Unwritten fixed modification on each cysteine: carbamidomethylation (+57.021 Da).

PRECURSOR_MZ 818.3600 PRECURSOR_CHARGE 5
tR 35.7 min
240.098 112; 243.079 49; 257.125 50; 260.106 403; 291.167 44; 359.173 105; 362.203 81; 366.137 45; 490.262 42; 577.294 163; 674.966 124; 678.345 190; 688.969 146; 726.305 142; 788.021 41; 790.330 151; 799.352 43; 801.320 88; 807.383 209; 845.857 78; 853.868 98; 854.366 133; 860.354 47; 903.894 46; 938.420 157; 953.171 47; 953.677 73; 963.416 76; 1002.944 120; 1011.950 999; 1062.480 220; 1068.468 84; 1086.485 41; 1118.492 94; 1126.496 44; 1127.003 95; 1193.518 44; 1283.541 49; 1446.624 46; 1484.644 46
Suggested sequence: MQVDQEEPHVEEQQQQTPAENKAESEEMETSQAGSK isolated at M+1
How sure: 0.40
Not ruled out: MQVDQEEPHVEEQQQ[Deamidated]QTPAENKAESEEMETSQAGSK [0.25]; MQVDQEEPHVEEQQQQ[Deamidated]TPAENKAESEEMETSQAGSK [0.15]
Protein: Heat shock 70 kDa protein 4 (HSPA4, P34932)
Protein's organism: Homo sapiens
Fragment ions (best match):
- y19 2+, 1011.95
- b2, 260.11
- y20 2+, 1062.48
- y8, 807.38
- y7, 678.35
- y6, 577.29
- y9, 938.42
- b13 2+, 790.33
- b12 2+, 726.31
- b14 2+, 854.37
- y19 3+, 674.97
- y19-H2O 2+, 1002.94
- b3, 359.17
- y21 2+ isotope, 1127.00
- y4, 362.20
- b14-NH3 2+, 845.86
- y18 2+, 963.42
- int(QQ), 257.13
- b2-NH3, 243.08
- y12, 1283.54
- b7, 860.35
- y3, 291.17
- b10, 1193.52
- y21 2+, 1126.50
- y5, 490.26

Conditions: Sample species: Homo sapiens. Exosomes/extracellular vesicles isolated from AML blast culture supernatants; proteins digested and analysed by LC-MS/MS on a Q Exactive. The proteins were cleaved with trypsin. Peptide fragmentation: HCD.